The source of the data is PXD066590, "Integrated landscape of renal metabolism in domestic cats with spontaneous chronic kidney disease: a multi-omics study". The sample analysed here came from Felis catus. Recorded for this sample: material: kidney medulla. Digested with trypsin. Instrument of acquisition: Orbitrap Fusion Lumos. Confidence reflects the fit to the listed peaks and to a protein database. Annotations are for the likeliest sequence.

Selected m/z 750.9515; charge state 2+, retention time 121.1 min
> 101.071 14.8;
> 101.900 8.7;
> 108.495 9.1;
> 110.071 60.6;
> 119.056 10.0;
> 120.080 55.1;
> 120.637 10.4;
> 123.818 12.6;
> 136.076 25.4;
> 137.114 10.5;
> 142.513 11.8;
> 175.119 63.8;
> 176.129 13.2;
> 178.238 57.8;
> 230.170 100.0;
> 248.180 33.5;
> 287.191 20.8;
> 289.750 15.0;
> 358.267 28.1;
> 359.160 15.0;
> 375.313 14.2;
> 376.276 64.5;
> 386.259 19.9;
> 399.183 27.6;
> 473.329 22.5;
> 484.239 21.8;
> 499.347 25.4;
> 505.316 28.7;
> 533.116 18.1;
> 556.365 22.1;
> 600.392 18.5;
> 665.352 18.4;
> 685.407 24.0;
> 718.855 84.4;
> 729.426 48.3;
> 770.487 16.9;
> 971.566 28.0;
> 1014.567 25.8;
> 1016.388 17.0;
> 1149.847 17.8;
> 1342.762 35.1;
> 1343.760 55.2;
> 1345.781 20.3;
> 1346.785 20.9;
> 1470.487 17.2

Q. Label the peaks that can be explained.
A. y(1) 175.119 | intact tag 230.170 | b(1) 287.191 | a(2) 358.267 | b(2) 386.259 | b(3) 499.347 | b(4) 600.392 | b(6) 770.487 | b(8) 971.566

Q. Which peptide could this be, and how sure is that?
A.
1) (tmt)-GVLTLGNSLIER, secure

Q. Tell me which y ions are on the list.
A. y1.

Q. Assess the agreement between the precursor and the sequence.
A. The computed m/z is 750.9510; the error is therefore +0.7 ppm.

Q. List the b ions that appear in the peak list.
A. b1, b2, b3, b4, b6 and b8.

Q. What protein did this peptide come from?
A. Spectrin alpha, erythrocytic 1 (SPTA1, A0ABI7X200), residues 1576 to 1587.